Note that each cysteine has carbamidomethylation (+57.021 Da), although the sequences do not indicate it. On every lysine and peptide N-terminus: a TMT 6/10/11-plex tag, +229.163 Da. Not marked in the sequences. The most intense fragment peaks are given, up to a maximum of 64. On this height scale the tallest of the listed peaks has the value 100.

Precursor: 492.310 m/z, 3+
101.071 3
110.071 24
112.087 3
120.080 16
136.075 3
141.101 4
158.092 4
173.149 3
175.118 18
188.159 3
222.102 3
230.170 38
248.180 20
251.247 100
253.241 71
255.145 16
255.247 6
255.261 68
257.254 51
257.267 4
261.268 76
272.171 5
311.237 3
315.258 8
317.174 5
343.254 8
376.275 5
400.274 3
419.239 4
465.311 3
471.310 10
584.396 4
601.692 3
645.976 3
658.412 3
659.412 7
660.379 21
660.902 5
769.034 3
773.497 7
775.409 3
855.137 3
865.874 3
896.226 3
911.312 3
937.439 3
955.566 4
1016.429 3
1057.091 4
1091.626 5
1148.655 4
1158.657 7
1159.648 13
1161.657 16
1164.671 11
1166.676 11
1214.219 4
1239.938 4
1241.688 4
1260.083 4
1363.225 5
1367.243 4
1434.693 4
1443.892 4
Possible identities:
1. LKDLQFPR, 90%
Mods: only the fixed ones; Calculated monoisotopic mass: 1473.9073 Da; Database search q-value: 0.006; Protein match: Uncharacterized protein (MGAL_10B058228, A0A8B6DN46); Residues: 119-126; Taxon: Mytilus galloprovincialis; Observed mass: 1473.908 Da; Residues the ladder does not order: L4-Q5
Ions assigned:
  230.170 intact tag
  660.379 y5
  175.118 y1
  120.080 immonium F
  255.145 y2-NH3
  343.254 b1
  315.258 a1
  272.171 y2
  158.092 y1-NH3
  419.239 y3
  112.087 immonium R-NH3
  101.071 immonium Q
  775.409 y6

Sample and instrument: Sample species: Mytilus galloprovincialis. The sample: run type: fraction series; material: gills; mixed conditions: control, solvent control (acetone) and TDCPP 10 µg/L at 7 and 28 days; extract: high pH reversed-phase peptide fraction; fraction: fraction 8. Proteolysis was carried out with trypsin. The peptides were measured on LTQ Orbitrap Elite.